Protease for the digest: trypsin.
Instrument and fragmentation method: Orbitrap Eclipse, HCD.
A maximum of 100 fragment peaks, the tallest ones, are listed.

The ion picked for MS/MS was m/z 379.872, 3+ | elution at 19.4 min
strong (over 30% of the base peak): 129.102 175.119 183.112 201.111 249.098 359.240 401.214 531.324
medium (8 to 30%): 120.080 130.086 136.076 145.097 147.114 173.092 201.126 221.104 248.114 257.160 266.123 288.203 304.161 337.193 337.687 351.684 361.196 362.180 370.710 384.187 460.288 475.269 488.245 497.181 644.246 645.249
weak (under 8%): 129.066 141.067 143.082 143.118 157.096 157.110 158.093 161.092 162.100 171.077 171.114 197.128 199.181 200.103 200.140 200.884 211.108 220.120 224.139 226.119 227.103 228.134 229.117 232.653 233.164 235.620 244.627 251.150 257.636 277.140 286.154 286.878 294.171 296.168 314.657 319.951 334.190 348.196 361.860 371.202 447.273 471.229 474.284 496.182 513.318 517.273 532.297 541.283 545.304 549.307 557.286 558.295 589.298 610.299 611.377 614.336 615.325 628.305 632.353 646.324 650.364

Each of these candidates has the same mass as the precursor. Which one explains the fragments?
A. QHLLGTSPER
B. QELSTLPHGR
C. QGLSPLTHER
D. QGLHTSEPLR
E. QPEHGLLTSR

A, peptide QHLLGTSPER.

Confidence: 0.99
Annotated peaks: 175.119 (y1), 304.161 (y2), 401.214 (y3), 201.111 (y3²⁺), 488.245 (y4), 244.627 (y4²⁺), 589.298 (y5), 646.324 (y6), 266.123 (b2), 549.307 (b5), 650.364 (b6), 158.093 (y1-NH3), 286.154 (y2-H2O), 384.187 (y3-NH3), 471.229 (y4-NH3), 235.620 (y4-H2O²⁺), 628.305 (y6-H2O), 314.657 (y6-H2O²⁺), 371.202 (y7-H2O²⁺), 248.114 (b2-H2O), 249.098 (b2-NH3), 361.196 (b3-H2O), 362.180 (b3-NH3), 474.284 (b4-H2O), 475.269 (b4-NH3), 532.297 (b5-NH3), 632.353 (b6-H2O), 143.118 (int LG-CO), 171.114 (int LG), 227.103 (int PE), 251.150 (int HL)